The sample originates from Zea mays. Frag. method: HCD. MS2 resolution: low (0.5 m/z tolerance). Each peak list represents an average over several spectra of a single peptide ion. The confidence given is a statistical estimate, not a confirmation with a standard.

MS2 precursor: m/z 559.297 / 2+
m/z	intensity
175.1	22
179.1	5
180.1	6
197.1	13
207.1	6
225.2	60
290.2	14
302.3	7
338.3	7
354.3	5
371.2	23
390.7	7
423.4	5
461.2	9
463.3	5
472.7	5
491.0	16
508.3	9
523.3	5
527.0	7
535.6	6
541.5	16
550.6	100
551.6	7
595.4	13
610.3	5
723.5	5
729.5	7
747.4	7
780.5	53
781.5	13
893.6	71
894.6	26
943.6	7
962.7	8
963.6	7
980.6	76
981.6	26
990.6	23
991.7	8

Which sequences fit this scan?
HSLGQSHPVR (confident)

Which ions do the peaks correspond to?
175.1 (y1), 197.1 (a2), 207.1 (b2-H2O), 225.2 (b2), 338.3 (b3), 354.3 (y3-NH3), 371.2 (y3), 390.7 (y7++), 491.0 (y9++), 508.3 (y4), 523.3 (b5), 550.6 (p-H2O++), 595.4 (y5), 610.3 (b6), 723.5 (y6), 729.5 (b7-H2O), 747.4 (b7), 780.5 (y7), 781.5 (y7 iso1), 893.6 (y8), 894.6 (y8 iso1), 943.6 (b9), 962.7 (y9-H2O), 980.6 (y9), 981.6 (y9 iso1)

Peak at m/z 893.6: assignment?
mz=893.6; ion=y8; description=the last 8 residues (LGQSHPVR), charge 1+

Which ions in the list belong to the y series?
y1, y3, y4, y5, y6, y7, y8 and y9.

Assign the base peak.
Identity of m/z 550.6: p-H2O++ - the whole peptide after loss of water.